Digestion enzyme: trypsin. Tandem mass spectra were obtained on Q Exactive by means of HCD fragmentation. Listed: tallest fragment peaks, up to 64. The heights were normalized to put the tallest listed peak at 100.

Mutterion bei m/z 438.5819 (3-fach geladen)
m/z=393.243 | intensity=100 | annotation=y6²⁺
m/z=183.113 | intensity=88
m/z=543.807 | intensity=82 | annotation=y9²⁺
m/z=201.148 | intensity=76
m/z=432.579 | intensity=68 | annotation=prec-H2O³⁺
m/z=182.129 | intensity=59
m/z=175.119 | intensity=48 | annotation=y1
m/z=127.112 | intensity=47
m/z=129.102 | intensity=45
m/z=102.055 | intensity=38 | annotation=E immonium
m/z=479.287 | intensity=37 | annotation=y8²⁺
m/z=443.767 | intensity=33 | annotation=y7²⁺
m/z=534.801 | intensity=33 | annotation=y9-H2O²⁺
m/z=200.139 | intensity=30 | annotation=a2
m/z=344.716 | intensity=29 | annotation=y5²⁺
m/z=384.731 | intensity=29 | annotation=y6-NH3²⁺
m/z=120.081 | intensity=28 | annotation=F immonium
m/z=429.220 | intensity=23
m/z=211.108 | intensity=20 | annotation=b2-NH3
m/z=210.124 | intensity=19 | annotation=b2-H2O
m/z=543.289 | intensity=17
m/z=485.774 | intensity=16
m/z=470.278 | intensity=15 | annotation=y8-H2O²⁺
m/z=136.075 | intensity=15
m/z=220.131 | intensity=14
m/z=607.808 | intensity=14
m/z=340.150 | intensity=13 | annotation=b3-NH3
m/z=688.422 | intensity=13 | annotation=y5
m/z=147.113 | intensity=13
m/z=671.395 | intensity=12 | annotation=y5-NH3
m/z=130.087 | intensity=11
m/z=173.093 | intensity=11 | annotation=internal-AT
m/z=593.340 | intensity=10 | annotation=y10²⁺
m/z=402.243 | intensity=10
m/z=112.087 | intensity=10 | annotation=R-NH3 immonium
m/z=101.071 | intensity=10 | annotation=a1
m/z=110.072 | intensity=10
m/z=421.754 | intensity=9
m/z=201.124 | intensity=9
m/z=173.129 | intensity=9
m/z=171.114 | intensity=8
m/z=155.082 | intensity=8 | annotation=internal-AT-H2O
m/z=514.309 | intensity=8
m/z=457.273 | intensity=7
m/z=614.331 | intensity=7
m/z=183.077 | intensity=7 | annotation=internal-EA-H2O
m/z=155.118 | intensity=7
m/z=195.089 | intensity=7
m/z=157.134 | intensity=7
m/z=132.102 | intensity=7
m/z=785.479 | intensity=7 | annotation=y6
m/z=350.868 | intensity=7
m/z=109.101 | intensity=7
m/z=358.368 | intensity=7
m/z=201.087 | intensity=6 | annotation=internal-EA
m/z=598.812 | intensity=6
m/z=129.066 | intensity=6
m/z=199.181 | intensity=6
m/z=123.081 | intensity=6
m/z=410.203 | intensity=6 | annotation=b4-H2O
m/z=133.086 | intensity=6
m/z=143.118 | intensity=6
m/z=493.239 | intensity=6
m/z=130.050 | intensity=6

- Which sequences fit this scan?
  QVEATPPIFRR (very strong, 99%)

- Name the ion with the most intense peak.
  Assignment for m/z 393.243: y6²⁺, i.e. the last 6 residues (PPIFRR), charge 2+.

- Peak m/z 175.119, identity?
  The peak at m/z 175.119 comes from y1, that is, the last residue (R), charge 1+.